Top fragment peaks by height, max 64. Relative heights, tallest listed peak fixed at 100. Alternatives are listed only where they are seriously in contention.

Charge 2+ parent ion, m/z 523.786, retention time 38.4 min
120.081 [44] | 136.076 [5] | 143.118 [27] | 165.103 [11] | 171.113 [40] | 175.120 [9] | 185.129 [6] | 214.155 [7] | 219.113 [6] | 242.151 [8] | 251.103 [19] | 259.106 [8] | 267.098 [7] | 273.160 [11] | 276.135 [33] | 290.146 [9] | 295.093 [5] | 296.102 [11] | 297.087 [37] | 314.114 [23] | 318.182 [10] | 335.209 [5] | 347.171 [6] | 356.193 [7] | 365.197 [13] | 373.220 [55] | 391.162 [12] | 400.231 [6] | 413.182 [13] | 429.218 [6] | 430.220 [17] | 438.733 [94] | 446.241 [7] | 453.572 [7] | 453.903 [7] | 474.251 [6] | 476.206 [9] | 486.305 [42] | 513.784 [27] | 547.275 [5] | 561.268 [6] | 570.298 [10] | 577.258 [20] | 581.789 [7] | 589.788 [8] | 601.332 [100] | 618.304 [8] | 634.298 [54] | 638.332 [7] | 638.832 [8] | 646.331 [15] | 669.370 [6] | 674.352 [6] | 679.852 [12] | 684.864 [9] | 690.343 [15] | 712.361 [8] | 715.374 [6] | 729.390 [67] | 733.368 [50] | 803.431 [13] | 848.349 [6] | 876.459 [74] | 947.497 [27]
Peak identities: 175.12 is y1, 373.22 is y3, 486.31 is y4, 601.33 is y5, 729.39 is y6, 365.20 is y6 2+, 876.46 is y7, 438.73 is y7 2+, 947.50 is y8, 474.25 is y8 2+, 171.11 is b2, 318.18 is b3, 446.24 is b4, 561.27 is b5, 674.35 is b6, 356.19 is y3-NH3, 712.36 is y6-NH3, 430.22 is y7-NH3 2+, 429.22 is b4-NH3, 143.12 is a2, 219.11 is AF internal, 276.14 is FQ internal, 347.17 is AFQ internal, 391.16 is FQD internal, 120.08 is F immonium
Rank 1: VAFQDLPTR
Probability: 0.99
Lower-ranked matches: none in contention
Molecular formula: C47H75N13O14
Calculated monoisotopic mass: 1045.5556 Da
Bonds covered: 7 of 8
Species: Homo sapiens
Observed mass: 1045.557 Da

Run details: The analysed material came from Homo sapiens. Which fragmentation method? HCD.